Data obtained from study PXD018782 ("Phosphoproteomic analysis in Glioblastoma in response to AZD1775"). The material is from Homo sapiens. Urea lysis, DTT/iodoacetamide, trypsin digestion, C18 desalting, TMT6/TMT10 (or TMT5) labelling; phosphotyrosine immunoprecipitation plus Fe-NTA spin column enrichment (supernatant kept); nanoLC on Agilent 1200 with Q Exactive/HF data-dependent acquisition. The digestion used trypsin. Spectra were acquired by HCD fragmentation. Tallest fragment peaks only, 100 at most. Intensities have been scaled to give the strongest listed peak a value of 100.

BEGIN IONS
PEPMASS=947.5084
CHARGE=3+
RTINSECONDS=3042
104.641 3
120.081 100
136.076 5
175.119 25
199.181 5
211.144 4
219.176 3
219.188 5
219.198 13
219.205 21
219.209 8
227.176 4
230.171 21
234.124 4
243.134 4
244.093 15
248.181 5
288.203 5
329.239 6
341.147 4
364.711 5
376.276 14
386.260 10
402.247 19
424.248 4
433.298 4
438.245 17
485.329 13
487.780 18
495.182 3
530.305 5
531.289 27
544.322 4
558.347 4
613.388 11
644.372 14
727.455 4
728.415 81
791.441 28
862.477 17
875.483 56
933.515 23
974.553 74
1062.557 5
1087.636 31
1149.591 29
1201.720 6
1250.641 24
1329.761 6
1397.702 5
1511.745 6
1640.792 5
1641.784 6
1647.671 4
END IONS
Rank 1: (tmt)-VGVQDFVLLENFTSEAAFIENLR [99%]
Explained intensity: 80%
Bond coverage: 22 of 22
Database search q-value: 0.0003
Protein match: Unconventional myosin-Ic (MYO1C, O00159)
Residues: 46-68
Species: Homo sapiens
Observed mass: 2839.503 Da
Stretches of unproven order: none
What each peak is: {"immonium F": 120.081, "y1": 175.119, "int. LL-CO": 199.181, "int. LL": 227.176, "whole tag": 230.171, "int. LE": 243.134, "int. QD": 244.093, "y2": 288.203, "b1": 329.239, "b2": 386.260, "y3": 402.247, "b3": 485.329, "y4": 531.289, "b4": 613.388, "y5": 644.372, "b5": 728.415, "y6": 791.441, "y7": 862.477, "b6": 875.483, "y8": 933.515, "b7": 974.553, "y9": 1062.557, "b8": 1087.636, "y10": 1149.591, "y11": 1250.641, "b10": 1329.761, "y12": 1397.702, "y13": 1511.745, "y14": 1640.792, "y14 isotope": 1641.784}